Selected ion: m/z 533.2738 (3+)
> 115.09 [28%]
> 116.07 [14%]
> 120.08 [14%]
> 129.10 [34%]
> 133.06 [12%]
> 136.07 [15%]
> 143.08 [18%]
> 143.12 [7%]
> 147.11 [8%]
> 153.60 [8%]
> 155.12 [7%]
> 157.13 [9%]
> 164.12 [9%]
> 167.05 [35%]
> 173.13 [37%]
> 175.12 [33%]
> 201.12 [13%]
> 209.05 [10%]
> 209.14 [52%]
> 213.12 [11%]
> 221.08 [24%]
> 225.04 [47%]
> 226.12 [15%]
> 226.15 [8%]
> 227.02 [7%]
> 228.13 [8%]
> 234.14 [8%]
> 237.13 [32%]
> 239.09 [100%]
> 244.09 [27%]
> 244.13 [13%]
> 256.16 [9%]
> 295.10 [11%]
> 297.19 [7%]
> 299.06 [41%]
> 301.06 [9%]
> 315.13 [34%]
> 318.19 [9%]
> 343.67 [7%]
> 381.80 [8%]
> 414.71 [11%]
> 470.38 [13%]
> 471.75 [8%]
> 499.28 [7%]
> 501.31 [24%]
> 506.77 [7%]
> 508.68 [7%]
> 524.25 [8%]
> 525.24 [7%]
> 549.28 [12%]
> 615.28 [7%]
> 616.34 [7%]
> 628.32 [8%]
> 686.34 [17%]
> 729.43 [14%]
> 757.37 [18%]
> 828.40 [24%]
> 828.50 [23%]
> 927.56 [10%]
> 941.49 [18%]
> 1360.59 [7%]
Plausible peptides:
1. AATVDQAIAAHC(cam)TIR [high, 99%]
Formula: C66H112N22O22S; Calculated mass: 1596.8042 Da; Precursor error: -2.9 ppm; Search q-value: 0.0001; Species: Nitrospira moscoviensis; Order taken from the database: D5-Q6, C12-I14
Marked peaks: 175.12 is y1 +R, 549.28 is y4 +C(cam)TI, 686.34 is y5 +H, 343.67 is y5^2, 757.37 is y6 +A, 828.40 is y7 +A, 414.71 is y7^2, 941.49 is y8 +I, 506.77 is y9^2 +A, 628.32 is y11^2 +DQ, 143.08 is b2 +AA, 244.13 is b3 +T, 226.12 is b3-H2O, 115.09 is a2, 256.16 is internal AIA, 315.13 is internal DQA

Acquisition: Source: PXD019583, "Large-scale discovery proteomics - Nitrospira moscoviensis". Biological source: Nitrospira moscoviensis. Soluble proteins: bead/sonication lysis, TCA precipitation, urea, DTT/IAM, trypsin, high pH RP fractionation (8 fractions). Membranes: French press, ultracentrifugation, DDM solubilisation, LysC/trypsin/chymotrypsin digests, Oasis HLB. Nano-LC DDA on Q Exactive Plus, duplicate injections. Sample conditions: run type: fraction series; strain: M-1; genome: NZ_CP011801.1; material: cells; medium: NOB mineral salts medium with nitrite; setting: membrane bioreactor, steady state; extract: soluble protein fraction, high pH reversed-phase fractionated; fraction: high pH fraction 4. The proteins were cleaved with trypsin.